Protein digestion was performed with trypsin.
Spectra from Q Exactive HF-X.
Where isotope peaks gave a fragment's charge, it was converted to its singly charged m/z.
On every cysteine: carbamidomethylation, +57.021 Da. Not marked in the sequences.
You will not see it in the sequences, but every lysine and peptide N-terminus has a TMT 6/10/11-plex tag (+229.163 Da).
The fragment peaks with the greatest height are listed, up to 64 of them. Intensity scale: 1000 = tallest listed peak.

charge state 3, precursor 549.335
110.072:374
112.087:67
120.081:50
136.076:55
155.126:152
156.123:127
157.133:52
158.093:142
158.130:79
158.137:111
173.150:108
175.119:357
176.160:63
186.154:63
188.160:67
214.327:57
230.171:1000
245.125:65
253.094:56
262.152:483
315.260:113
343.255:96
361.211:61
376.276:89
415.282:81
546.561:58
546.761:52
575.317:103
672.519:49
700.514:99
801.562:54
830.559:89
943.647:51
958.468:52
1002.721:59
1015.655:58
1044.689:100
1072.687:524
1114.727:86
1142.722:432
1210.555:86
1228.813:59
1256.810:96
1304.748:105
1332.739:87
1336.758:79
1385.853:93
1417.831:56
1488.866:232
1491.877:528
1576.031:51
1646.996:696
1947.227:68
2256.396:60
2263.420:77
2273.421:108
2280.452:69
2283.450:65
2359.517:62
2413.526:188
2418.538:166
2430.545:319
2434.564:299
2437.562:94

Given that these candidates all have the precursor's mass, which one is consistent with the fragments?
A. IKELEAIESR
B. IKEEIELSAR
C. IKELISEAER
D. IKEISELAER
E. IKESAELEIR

Choice A, IKELEAIESR. Matched b and y ions per candidate: 7 for A, 5 for B, 4 for C, 4 for D and 4 for E.

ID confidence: confident, 99%
Explained peaks: {"R-NH3 immonium": 112.087, "y1-NH3": 158.093, "y1": 175.119, "cleaved tag": 230.171, "y2-NH3": 245.125, "y2": 262.152, "a1": 315.260, "b1": 343.255, "b3++": 415.282, "y5": 575.317, "a2": 672.519, "b2": 700.514, "a3": 801.562, "a6": 1114.727, "b6": 1142.722}